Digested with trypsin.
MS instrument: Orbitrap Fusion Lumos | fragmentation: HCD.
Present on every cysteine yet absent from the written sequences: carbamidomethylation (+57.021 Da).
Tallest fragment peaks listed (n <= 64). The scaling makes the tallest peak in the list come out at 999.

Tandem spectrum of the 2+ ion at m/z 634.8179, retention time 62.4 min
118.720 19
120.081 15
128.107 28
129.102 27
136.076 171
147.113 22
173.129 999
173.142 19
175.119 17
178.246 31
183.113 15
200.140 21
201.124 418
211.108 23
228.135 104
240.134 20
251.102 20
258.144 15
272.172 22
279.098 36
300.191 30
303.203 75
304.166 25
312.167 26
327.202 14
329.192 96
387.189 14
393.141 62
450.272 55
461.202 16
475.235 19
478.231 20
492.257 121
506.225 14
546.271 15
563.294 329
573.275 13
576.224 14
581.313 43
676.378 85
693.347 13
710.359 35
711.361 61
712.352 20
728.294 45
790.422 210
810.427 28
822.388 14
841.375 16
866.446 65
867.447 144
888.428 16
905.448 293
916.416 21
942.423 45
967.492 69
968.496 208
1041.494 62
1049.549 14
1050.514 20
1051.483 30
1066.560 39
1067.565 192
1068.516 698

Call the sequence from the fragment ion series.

Precursor neutral mass is 1267.621 Da (m/z 634.8179, charge state 2+).

The y ladder begins at 19.018 (water plus a proton) and is read from the C-terminus:
y1 175.119: +156.101 = R
y2 272.172: +97.053 = P
y3 329.192: +57.020 = G
y4 492.257: +163.065 = Y
y5 563.294: +71.037 = A
y6 676.378: +113.084 = L/I
y7 790.422: +114.044 = N
y8 905.448: +115.026 = D
y9 1068.516: +163.068 = Y
From: last y ion; to: whole peptide (MH+); difference: 200.11 = possibly L/I + S, or T + V

That gives [200.11]YDNLAYGPR; these steps do not settle the rest. Leu and Ile weigh the same, so both are written L.

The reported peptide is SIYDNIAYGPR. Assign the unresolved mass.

200.11 Da is SI, whose residues add up to 200.116.
Its calculated mass is 1267.620 Da, and the precursor gives 1267.621.

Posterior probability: 0.99
Annotation: [(136.076, "imm. Y"), (173.129, "a2"), (175.119, "y1"), (183.113, "b2-H2O"), (200.140, "int(NI-CO)"), (201.124, "b2"), (228.135, "int(NI)"), (251.102, "int(YD-CO)"), (272.172, "y2"), (279.098, "int(YD)"), (312.167, "y3-NH3"), (329.192, "y3"), (393.141, "int(YDN)"), (461.202, "b4-H2O"), (475.235, "y4-NH3"), (492.257, "y4"), (506.225, "int(IYDN)"), (546.271, "y5-NH3"), (563.294, "y5"), (676.378, "y6"), (790.422, "y7"), (888.428, "y8-NH3"), (905.448, "y8"), (1051.483, "y9-NH3"), (1068.516, "y9")]